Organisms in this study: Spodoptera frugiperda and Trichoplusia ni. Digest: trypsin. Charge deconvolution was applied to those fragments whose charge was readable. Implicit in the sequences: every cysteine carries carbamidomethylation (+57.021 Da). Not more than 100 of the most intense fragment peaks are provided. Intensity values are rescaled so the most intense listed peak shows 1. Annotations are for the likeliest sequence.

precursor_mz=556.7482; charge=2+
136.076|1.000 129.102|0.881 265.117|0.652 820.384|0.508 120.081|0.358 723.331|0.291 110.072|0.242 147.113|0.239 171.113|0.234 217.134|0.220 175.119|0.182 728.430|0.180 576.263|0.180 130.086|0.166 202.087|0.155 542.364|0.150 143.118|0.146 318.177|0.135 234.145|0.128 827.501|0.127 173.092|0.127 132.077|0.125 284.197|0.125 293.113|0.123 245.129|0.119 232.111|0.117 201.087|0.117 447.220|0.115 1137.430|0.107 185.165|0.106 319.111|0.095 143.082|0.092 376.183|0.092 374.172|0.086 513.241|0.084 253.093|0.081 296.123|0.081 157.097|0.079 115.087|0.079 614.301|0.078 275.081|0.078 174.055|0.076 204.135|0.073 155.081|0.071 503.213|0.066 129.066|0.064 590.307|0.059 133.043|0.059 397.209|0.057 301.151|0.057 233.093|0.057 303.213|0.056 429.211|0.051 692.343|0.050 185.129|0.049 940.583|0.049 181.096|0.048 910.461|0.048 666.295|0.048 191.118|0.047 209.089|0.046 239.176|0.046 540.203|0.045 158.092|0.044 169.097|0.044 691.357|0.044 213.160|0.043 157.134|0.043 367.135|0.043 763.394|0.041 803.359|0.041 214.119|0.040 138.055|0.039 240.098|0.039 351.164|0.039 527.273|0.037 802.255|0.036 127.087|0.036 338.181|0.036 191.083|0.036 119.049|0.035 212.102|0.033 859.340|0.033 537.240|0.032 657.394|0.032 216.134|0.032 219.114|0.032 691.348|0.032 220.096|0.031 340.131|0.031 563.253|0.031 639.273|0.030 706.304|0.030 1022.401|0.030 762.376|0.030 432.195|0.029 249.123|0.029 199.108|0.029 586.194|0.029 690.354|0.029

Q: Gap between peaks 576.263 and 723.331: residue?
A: The gap equals 147.068 and corresponds to phenylalanine (F), which has a residue mass of 147.068.

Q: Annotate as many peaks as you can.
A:
y1: 147.113
y2: 204.135
y3: 318.177
y4: 447.220
y5: 576.263
y6: 723.331
y7: 820.384
b2: 293.113
b4: 537.240
y1-18: 129.102
y1-17: 130.086
y3-17: 301.151
y4-18: 429.211
y6-17: 706.304
y7-17: 803.359
a2: 265.117
int. EPF: 374.172
int. EPFE: 503.213
imm. F: 120.081
imm. Y: 136.076

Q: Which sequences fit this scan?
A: YEPFEENGK
Conf.: 99%
Alternative assignments: n/a

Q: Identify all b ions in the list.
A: b2 and b4.

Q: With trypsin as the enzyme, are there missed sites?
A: No missed sites.